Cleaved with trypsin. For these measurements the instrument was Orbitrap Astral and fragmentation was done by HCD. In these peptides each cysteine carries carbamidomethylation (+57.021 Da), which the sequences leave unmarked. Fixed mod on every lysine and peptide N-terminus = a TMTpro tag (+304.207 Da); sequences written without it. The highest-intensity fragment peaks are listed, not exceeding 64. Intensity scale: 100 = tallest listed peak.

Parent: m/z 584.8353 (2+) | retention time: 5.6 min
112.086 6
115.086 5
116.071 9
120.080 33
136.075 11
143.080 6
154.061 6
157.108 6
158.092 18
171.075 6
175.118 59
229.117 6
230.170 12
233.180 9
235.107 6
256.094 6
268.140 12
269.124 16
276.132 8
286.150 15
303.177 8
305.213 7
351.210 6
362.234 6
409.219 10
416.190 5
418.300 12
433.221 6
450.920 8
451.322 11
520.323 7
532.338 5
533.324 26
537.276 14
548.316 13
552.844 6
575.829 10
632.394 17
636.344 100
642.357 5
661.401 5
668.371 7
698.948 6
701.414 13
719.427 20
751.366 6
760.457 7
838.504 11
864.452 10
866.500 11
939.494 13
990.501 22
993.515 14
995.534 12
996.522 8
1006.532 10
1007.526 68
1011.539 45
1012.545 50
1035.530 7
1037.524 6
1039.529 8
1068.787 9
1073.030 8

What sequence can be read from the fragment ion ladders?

Precursor record: m/z 584.8353 | charge 2+ | neutral mass 1167.656 Da.

The y ladder begins at 19.018 (water plus a proton) and is read from the C-terminus:
y1 175.118: +156.100 = R
y2 303.177: +128.059 = Q
y4 537.276: +234.099 = maybe A + Y, or F + S, or H + P; order not shown
y5 636.344: +99.068 = V
y6 751.366: +115.022 = D
From the last y ion to the intact peptide (MH+): 417.30 = L/I with the terminal +304.21

b series, reading in from the N-terminus, initial value a proton (1.007):
b1 418.300: +417.293 = L/I with the terminal +304.21
b2 533.324: +115.024 = D
b3 632.394: +99.070 = V
b4 719.427: +87.033 = S
b5 866.500: +147.073 = F
Step from the final b ion to the whole peptide (MH+ - H2O): 284.15 = maybe Q + R; order not shown

The match is the peptide LDVSFQR. Its calculated mass is 1167.657 Da. Note that the steps do not separate L from I.

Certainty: firm, 99%
Annotation: y5 (636.344) | y1 (175.118) | Imm-F (120.080) | b2 (533.324) | b4 (719.427) | y1-NH3 (158.092) | b3 (632.394) | y2-NH3 (286.150) | y4 (537.276) | b4-H2O (701.414) | b1 (418.300) | b5 (866.500) | a5 (838.504) | precursor-H2O^2 (575.829) | internal-FQ (276.132) | y2 (303.177) | intact tag (305.213) | y6 (751.366) | Imm-R-NH3 (112.086) | internal-SF (235.107) | y3-NH3 (433.221) | y1-H2O (157.108)